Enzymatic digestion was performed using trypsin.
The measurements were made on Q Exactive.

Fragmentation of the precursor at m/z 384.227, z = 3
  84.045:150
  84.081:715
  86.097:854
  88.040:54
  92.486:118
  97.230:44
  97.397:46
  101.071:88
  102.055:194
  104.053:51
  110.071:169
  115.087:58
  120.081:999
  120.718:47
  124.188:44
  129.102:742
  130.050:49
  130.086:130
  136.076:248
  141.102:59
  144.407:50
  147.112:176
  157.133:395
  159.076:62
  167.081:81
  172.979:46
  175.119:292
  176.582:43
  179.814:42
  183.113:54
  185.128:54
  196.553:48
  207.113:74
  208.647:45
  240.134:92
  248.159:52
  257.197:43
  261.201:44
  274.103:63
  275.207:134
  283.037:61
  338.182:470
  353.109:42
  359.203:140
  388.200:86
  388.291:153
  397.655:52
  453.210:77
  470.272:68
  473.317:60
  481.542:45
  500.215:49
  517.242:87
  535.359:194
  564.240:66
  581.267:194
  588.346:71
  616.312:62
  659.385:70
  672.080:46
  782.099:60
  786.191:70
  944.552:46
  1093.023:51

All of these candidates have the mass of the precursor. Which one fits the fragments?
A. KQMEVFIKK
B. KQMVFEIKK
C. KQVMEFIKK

A: KQMEVFIKK.

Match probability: 99%
Peak assignments:
y1: 147.112
y2: 275.207
y3: 388.291
y4: 535.359
b3: 388.200
b4: 517.242
b5: 616.312
y1-H2O: 129.102
y1-NH3: 130.086
y2-H2O: 257.197
b2-NH3: 240.134
b2-H2O²⁺: 120.081
b4-NH3: 500.215
immonium E-H2O: 84.045
immonium K-NH3: 84.081
immonium L/I: 86.097
immonium Q: 101.071
immonium E: 102.055
immonium M: 104.053